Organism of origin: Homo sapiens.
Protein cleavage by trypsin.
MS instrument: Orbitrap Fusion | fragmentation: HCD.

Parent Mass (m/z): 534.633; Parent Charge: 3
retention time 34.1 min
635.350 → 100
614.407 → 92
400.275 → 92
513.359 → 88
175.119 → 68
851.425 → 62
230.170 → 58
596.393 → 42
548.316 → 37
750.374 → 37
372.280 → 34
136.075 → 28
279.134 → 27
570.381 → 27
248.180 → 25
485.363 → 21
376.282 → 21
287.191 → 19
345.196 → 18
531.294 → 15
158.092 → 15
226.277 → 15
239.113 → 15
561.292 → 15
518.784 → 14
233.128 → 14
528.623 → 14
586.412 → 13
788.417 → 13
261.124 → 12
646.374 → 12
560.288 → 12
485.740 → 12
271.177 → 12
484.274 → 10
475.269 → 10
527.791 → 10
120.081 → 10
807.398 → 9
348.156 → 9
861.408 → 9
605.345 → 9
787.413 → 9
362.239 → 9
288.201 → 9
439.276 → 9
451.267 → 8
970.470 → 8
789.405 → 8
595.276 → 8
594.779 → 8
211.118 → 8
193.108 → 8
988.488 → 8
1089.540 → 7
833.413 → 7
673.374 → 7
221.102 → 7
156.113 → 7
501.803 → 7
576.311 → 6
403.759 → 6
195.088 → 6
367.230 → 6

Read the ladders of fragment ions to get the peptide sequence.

Since the precursor at m/z 534.633 has charge 3+, its neutral mass is 1600.877 Da.

The y ions, taken from the C-terminus, build up from water plus a proton (19.018):
y1 175.119: +156.101 = R
y2 288.201: +113.082 = L/I
y3 451.267: +163.066 = Y
y4 548.316: +97.049 = P
y5 635.350: +87.034 = S
y6 750.374: +115.024 = D
y7 851.425: +101.051 = T
y8 988.488: +137.063 = H
y9 1089.540: +101.052 = T
Whole peptide (MH+) minus the last y ion: 512.34 = a gap that this step does not resolve

b series | from N-terminus | start H+ (1.007):
b1 287.191: +286.184 = G with the terminal +229.16
b2 400.275: +113.084 = L/I
b3 513.359: +113.084 = L/I
b4 614.407: +101.048 = T

The spectrum is assigned to (tmt)-GLITHTDSPYIR, calculated mass 1600.878 Da. The mass differences alone cannot distinguish L from I.

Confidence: 99%
Identified fragments: 635.35 y5, 614.41 b4, 400.28 b2, 513.36 b3, 175.12 y1, 851.43 y7, 230.17 cleaved tag, 596.39 b4-H2O, 548.32 y4, 750.37 y6, 372.28 a2, 136.08 imm. Y, 485.36 a3, 287.19 b1, 531.29 y4-NH3, 158.09 y1-NH3, 239.11 internal TH, 518.78 b8-H2O(2+), 233.13 internal PY-CO, 528.62 precursor-H2O(3+), 586.41 a4, 261.12 internal PY, 485.74 y8-H2O(2+), 271.18 y2-NH3, 484.27 b7(2+), 475.27 b7-H2O(2+), 527.79 b8(2+), 348.16 internal SPY, 288.20 y2, 451.27 y3, 970.47 y8-H2O, 211.12 internal TH-CO, 988.49 y8, 1089.54 y9, 833.41 y7-H2O, 221.10 internal TH-H2O, 576.31 b9(2+), 367.23 b5-H2O(2+)